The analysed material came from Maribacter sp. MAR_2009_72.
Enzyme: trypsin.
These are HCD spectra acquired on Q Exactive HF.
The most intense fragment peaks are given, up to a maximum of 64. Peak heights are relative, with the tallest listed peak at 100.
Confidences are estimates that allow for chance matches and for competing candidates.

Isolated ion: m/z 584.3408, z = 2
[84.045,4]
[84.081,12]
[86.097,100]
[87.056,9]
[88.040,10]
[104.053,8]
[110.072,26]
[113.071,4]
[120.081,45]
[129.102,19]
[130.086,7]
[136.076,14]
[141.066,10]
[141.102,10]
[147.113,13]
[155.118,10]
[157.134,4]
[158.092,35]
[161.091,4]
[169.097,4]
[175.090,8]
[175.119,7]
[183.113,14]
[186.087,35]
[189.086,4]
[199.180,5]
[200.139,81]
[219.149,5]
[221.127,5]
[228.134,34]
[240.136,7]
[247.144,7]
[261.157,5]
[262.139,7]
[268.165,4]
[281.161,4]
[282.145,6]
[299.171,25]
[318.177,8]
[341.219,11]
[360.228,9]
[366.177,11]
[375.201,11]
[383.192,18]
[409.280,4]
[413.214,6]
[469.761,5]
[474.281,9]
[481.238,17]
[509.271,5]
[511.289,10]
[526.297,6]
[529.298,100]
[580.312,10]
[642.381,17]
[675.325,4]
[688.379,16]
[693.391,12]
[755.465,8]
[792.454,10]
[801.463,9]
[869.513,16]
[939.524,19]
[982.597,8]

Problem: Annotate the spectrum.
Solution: 84.081: imm. K-NH3; 86.097: imm. L/I; 87.056: a1; 88.040: imm. D; 129.102: y1-H2O; 130.086: y1-NH3; 147.113: y1; 158.092: a2; 186.087: b2; 200.139: int LN-CO; 228.134: int LN; 262.139: y2; 268.165: int IPG; 281.161: b3-H2O; 282.145: b3-NH3; 299.171: b3; 341.219: int LNL; 383.192: int PGLD; 413.214: b4; 509.271: b5-NH3; 511.289: y5-H2O; 526.297: b5; 529.298: y5; 642.381: y6; 755.465: y7; 869.513: y8; 982.597: y9

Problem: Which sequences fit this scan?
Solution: NALNLIPGLDK
Probability correct: 99%

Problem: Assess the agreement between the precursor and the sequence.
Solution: Referenced to the computed m/z of 584.3402, the error is +1.0 ppm.

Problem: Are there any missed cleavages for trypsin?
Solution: No, none.